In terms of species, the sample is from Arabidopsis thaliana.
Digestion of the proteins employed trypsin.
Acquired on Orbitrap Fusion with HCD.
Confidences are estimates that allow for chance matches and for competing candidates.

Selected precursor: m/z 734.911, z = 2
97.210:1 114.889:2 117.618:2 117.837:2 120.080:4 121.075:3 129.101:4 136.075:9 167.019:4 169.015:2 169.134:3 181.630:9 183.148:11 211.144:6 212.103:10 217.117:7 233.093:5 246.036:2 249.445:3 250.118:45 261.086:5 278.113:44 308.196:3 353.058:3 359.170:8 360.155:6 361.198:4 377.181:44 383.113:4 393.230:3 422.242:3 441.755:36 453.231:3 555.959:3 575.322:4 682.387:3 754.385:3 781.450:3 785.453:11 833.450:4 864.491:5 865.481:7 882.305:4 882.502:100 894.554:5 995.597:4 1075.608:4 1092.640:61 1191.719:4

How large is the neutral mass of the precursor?
Computed: 1467.807 Da. Method: (m/z − 1.00728) × 2.

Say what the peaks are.
y5 575.322, y7 +PI 785.453, y7^2 393.230, y8 +P 882.502, y8^2 441.755, y9 +L 995.597, y10 +P 1092.640, y11 +V 1191.719, b2 +NY 278.113, b3 +V 377.181, y1-H2O 129.101, y8-H2O 864.491, y8-NH3 865.481, y10-NH3 1075.608, b2-NH3 261.086, b3-H2O 359.170, b3-NH3 360.155, a2 250.118, PL-CO internal 183.148, PL internal 211.144, PLP internal 308.196, PPIN internal 422.242, Imm-Y 136.075

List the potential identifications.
{"NYVPLPPINNSIK": "almost certain"}

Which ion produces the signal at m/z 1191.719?
Ion: y11. m/z: 1191.719. Corresponds to the last 11 residues (VPLPPINNSIK), charge 1+.

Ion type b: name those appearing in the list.
b2 and b3.

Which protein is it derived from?
Vacuolar protein sorting-associated protein 26A (VPS26A, Q9FJD0), residues 153 to 165.

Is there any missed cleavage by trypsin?
No missed cleavages.